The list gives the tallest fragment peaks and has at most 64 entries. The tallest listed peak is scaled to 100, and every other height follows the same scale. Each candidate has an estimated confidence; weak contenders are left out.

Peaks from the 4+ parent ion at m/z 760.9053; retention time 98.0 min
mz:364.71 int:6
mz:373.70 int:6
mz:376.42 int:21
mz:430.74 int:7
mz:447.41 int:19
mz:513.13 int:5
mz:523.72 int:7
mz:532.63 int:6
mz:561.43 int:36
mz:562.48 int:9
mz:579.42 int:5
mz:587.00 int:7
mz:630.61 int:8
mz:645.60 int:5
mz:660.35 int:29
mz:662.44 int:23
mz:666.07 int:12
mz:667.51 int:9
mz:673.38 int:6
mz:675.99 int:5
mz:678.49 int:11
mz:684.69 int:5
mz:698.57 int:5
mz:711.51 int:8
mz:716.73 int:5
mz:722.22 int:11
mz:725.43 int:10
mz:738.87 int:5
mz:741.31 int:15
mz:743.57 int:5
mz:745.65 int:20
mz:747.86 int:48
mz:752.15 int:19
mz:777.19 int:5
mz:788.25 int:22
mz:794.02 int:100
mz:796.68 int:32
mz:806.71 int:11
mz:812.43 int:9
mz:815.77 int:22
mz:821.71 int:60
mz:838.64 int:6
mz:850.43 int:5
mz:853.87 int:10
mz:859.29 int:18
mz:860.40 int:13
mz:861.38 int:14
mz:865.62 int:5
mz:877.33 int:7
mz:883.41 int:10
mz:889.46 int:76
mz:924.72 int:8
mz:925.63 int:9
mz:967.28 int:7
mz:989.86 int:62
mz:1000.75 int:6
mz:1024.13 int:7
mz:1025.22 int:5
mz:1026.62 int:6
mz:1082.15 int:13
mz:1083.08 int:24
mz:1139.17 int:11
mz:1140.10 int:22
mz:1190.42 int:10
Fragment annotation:
ion	m/z
y1+	376.42
y2+	447.41
y3+	561.43
y3+ M+1	562.48
b3+	579.42
y4+	662.44
b4+	678.49
y10++	725.43
b10++	796.68
y17+++	821.71
b5+	838.64
b11++	861.38
b13++	989.86
b16++	1190.42
Likeliest peptide: (tmt)-YVSVC(cam)EGPLK(tmt)EQEWNTTNAK(tmt)
P(correct): 0.99
Formula: C126[13C]12H217N30[15N]3O41S
Calculated mass: 3039.5944 Da
Precursor error: -0.8 ppm
Intensity explained: 31%
Cleavages seen: 10 of 19
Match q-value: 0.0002
Organism: Homo sapiens

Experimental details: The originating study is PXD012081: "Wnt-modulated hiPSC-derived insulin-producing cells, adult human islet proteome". The sample under study is from Homo sapiens. The sample: run type: fraction series; material: hiPSC-derived pancreatic endocrine cells and adult pancreatic islets (mixed in TMT pool); extract: basic pH reversed-phase peptide fraction. Proteins were proteolysed with trypsin. Tandem mass spectra were obtained on Orbitrap Fusion by means of CID fragmentation. MS2 resolution: low (0.5 m/z tolerance).